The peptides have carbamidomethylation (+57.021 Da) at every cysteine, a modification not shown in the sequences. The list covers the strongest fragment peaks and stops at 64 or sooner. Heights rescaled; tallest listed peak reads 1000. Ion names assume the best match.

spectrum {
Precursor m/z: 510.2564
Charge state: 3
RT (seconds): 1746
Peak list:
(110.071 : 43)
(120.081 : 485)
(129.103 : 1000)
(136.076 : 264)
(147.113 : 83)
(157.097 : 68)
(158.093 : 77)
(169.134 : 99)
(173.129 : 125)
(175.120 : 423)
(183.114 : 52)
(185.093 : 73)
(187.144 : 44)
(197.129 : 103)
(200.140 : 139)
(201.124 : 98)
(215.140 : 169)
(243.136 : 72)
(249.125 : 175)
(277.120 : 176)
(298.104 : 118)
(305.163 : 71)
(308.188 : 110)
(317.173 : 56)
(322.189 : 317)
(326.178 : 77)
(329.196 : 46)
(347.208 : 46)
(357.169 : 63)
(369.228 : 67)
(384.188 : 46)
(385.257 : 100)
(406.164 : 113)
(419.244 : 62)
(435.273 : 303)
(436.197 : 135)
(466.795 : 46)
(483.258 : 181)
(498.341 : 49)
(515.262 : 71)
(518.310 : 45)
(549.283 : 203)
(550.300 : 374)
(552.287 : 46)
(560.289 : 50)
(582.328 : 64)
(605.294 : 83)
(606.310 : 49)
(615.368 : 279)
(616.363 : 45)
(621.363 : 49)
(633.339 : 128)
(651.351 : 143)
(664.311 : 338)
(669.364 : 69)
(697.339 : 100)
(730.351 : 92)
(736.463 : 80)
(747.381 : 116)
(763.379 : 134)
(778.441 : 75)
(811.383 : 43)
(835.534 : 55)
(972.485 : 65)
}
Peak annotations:
  120.08 imm. F
  158.09 y1-NH3
  175.12 y1
  183.11 b2-NH3
  200.14 b2
  305.16 y2-NH3
  322.19 y2
  329.20 b3-H2O
  347.21 b3
  406.16 int FEE
  435.27 y3
  550.30 y4
  605.29 b5
  633.34 y5-CH4SO
  697.34 y5
  747.38 y6-CH4SO
  811.38 y6
First choice: AKFEELNM(+15.99)DLFR
Chance of being right: 0.99
Modified residues: oxidation on M8
Chemical formula: C68H105N17O21S
Calculated monoisotopic mass: 1527.7392 Da
Share of listed intensity explained: 34%
Backbone bonds with an ion: 9 of 11
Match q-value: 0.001
From protein: Endoplasmic reticulum chaperone BiP (HSPA5, P11021)
Organism: Homo sapiens
Measured neutral mass: 1527.747 Da

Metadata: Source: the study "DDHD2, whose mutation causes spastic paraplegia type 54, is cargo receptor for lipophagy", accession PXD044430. Organism of origin: Homo sapiens. 293T cells transfected with FLAG-DDHD2, treated 24 h with oleic acid, lysed in NP-40; anti-FLAG immunoprecipitation, FLAG peptide elution; LC-MS/MS on Orbitrap Fusion Lumos. Experimental condition: strain: 293T; material: cell lysate; genotype: FLAG-DDHD2 overexpression; treatment: oleic acid; extract: anti-FLAG immunoprecipitation. Proteolysis: trypsin. Fragment spectra were generated by HCD and measured on Orbitrap Fusion Lumos.